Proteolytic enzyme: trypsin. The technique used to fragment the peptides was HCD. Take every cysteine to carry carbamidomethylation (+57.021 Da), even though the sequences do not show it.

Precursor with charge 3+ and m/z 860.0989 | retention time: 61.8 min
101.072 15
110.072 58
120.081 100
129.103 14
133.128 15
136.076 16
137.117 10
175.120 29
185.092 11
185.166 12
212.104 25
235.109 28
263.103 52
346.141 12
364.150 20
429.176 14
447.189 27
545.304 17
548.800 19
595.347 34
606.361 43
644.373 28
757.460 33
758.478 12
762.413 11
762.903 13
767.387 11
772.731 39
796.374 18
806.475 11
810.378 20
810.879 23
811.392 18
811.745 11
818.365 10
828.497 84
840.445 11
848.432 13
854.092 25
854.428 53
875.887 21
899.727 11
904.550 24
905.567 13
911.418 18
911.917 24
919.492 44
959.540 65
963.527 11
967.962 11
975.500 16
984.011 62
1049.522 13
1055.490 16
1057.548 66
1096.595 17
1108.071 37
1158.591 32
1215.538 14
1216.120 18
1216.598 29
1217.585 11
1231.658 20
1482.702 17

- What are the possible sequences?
  1. FDTTFESARPTQTHMALVQLER 99%

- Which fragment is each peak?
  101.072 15 immonium Q
110.072 58 immonium H
120.081 100 immonium F
129.103 14 n/a
133.128 15 n/a
136.076 16 n/a
137.117 10 n/a
175.120 29 y(1)+
185.092 11 n/a
185.166 12 n/a
212.104 25 n/a
235.109 28 a(2)+
263.103 52 b(2)+
346.141 12 b(3)-H2O+
364.150 20 b(3)+
429.176 14 n/a
447.189 27 b(4)-H2O+
545.304 17 y(4)+
548.800 19 y(9)++
595.347 34 n/a
606.361 43 n/a
644.373 28 y(5)+
757.460 33 y(6)+
758.478 12 n/a
762.413 11 y(13)++
762.903 13 n/a
767.387 11 n/a
772.731 39 y(20)+++
796.374 18 n/a
806.475 11 n/a
810.378 20 b(14)++
810.879 23 b(14)++ 13C
811.392 18 n/a
811.745 11 n/a
818.365 10 n/a
828.497 84 y(7)+
840.445 11 y(14)++
848.432 13 n/a
854.092 25 parent-H2O+++
854.428 53 parent-NH3+++
875.887 21 b(15)++
899.727 11 n/a
904.550 24 n/a
905.567 13 n/a
911.418 18 b(16)++
911.917 24 b(16)++ 13C
919.492 44 y(16)++
959.540 65 y(8)+
963.527 11 n/a
967.962 11 b(17)++
975.500 16 y(17)-NH3++
984.011 62 y(17)++
1049.522 13 n/a
1055.490 16 b(9)+
1057.548 66 y(18)++
1096.595 17 y(9)+
1108.071 37 y(19)++
1158.591 32 y(20)++
1215.538 14 n/a
1216.120 18 y(21)++
1216.598 29 n/a
1217.585 11 n/a
1231.658 20 n/a
1482.702 17 b(13)+